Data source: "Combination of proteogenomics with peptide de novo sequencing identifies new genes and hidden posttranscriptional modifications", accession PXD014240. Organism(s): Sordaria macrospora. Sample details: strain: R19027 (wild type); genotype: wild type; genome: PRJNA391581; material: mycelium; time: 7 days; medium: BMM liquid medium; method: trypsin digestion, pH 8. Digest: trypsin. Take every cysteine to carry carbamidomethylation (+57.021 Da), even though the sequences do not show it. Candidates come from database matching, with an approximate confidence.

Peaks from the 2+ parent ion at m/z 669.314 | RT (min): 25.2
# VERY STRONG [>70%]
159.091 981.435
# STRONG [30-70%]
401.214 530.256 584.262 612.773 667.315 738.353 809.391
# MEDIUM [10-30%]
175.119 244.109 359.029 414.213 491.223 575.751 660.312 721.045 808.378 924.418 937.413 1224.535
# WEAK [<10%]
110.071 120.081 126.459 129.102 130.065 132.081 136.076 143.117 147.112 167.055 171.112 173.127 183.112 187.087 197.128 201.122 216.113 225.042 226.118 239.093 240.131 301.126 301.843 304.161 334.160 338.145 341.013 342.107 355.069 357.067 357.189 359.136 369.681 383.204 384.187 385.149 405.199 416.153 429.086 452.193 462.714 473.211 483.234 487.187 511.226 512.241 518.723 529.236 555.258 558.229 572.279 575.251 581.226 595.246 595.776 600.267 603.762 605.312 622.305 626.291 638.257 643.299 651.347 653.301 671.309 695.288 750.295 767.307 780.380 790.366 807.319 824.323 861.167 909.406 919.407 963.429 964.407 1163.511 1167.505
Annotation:
175.119,y1 +R
304.161,y2 +E
401.214,y3 +P
530.256,y4 +E
667.315,y5 +H
738.353,y6 +A
369.681,y6 2+
809.391,y7 +A
405.199,y7 2+
924.418,y8 +D
462.714,y8 2+
981.435,y9 +G
491.223,y9 2+
1167.505,y10 +W
584.262,y10 2+
1224.535,y11 +G
612.773,y11 2+
171.112,b2 +LG
357.189,b3 +W
414.213,b4 +G
529.236,b5 +D
671.309,b7 +AA
808.378,b8 +H
937.413,b9 +E
1163.511,b11 +PE
383.204,y3-H2O
384.187,y3-NH3
512.241,y4-H2O
963.429,y9-H2O
964.407,y9-NH3
575.251,y10-H2O 2+
575.751,y10-NH3 2+
603.762,y11-H2O 2+
511.226,b5-H2O
653.301,b7-H2O
790.366,b8-H2O
919.407,b9-H2O
143.117,a2
780.380,a8
660.312,p-H2O 2+
216.113,int(GW-CO)
244.109,int(GW)
338.145,int(AHE)
359.136,int(WGD)
416.153,int(GWGD)
110.071,imm H
159.091,imm W
Rank 1: LGWGDAAHEPER
ID confidence: confident, 99%
Close rivals: none found
Mods: none
Chemical formula: C58H84N18O19
Calculated monoisotopic mass: 1336.6160 Da
Explained intensity: 81%
Bond coverage: 11 of 11
Taxon: Sordaria macrospora
Observed mass: 1336.613 Da